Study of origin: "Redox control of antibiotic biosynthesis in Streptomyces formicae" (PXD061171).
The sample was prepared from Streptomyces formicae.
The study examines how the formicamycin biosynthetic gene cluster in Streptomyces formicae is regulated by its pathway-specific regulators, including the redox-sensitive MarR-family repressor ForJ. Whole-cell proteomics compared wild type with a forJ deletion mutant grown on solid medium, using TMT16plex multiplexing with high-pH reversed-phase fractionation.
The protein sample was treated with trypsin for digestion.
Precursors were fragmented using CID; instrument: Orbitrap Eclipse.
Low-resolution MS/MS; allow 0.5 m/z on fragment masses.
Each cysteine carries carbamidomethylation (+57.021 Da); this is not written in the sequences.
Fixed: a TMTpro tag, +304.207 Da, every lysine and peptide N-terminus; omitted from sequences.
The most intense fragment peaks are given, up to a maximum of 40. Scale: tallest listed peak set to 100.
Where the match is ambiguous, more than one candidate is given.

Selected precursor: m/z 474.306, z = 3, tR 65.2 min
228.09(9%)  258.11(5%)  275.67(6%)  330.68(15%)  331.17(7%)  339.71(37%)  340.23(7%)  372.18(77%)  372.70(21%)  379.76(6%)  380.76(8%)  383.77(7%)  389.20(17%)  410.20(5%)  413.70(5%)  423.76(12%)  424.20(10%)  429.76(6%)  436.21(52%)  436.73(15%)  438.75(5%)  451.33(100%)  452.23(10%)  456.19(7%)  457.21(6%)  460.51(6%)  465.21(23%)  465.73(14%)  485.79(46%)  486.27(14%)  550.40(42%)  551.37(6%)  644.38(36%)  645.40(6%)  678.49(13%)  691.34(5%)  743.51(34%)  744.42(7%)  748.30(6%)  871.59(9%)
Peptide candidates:
1) EPLVQVK (0.99)
Chemical formula: C53[13C]14H115N11[15N]4O17 | Share of listed intensity explained: 69% | Backbone bonds with an ion: 4 of 6 | Order not shown by the fragments: E1-L3
Peak assignments: y2^2 (275.67), y3^2 (339.71), b4^2 (372.18), y4^2 (389.20), b5^2 (436.21), y1 (451.33), y1 M+1 (452.23), b6^2 (485.79), y2 (550.40), y2 M+1 (551.37), b3 (644.38), b3 M+1 (645.40), y3 (678.49), b4 (743.51), b4 M+1 (744.42), b5 (871.59)